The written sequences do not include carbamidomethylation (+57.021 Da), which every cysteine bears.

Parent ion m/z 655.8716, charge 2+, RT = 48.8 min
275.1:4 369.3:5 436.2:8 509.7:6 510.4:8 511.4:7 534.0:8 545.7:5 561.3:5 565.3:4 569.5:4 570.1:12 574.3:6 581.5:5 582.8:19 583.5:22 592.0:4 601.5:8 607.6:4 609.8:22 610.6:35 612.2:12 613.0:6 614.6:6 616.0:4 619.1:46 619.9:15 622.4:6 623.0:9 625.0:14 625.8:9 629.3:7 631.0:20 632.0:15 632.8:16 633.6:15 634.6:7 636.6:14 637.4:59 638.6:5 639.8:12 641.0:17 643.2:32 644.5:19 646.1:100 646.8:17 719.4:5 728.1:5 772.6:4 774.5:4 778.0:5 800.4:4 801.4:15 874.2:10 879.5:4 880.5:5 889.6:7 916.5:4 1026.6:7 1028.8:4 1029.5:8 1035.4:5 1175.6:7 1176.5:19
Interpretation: K(+6)FLDGIYVSEK(+6) (45%); alternatively another sequence or form (55%)
Neutral mass: 1309.729 Da
Assigned peaks:
  369.3 y3
  510.4 b4
  646.8 precursor-18^2
  801.4 y7
  916.5 y8
  1176.5 y10

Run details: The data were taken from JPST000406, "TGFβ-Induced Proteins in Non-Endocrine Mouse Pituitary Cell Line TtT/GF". The sample originates from Mus musculus. Sample details: strain: TtT/GF; material: cultured cells; silac mix: vehicle (light) and TGFβ (heavy); fraction: fraction 10. The protein sample was treated with trypsin for digestion. The experiment used LTQ Orbitrap as its mass spectrometer. Fragments were measured at unit resolution, so match them within 0.5 m/z.